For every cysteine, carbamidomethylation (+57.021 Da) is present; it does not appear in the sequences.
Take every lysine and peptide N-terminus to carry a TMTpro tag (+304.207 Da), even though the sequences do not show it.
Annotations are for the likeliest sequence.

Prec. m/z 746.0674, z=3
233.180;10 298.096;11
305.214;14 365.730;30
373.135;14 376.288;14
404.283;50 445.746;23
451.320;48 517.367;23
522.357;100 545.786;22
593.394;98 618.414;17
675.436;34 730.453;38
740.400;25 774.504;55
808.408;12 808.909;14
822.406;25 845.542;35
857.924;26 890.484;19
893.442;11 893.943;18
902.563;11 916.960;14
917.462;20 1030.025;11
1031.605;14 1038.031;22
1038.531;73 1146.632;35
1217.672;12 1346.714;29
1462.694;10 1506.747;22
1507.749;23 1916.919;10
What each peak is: int(CH) (298.096), whole tag (305.214), y4++ (365.730), int(AGED) (373.135), a1 (376.288), b1 (404.283), y5++ (445.746), y1 (451.320), b2 (517.367), y2 (522.357), y7++ (545.786), y3 (593.394), b3 (618.414), b4 (675.436), y4 (730.453), precursor-NH3+++ (740.400), b5 (774.504), b13++ (822.406), b6 (845.542), b14++ (857.924), y5 (890.484), b15++ (893.442), b15++ isotope (893.943), b7 (902.563), y15++ (916.960), y15++ isotope (917.462), b8 (1031.605), b9 (1146.632), b10 (1217.672), b11 (1346.714), y11 (1462.694), b12 (1506.747), b12 isotope (1507.749)
Peptide: VLTGVAGEDAECHAAK - 99%
Modified residues: only the fixed ones; Calculated monoisotopic mass: 2235.1815 Da; Matched intensity: 86%; Backbone bonds with an ion: 15 of 15; From protein: Importin-7 (Ipo7, Q9EPL8); Protein's organism: Mus musculus; Neutral mass: 2235.180 Da; Residues whose order the peaks leave open: none

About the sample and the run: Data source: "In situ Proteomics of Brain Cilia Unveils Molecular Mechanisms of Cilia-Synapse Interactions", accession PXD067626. The sample was prepared from Mus musculus. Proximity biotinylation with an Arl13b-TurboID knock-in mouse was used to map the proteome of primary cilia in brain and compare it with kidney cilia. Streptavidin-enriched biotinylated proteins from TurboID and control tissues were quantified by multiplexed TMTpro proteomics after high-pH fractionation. Digested with trypsin. How were the ions fragmented? By HCD.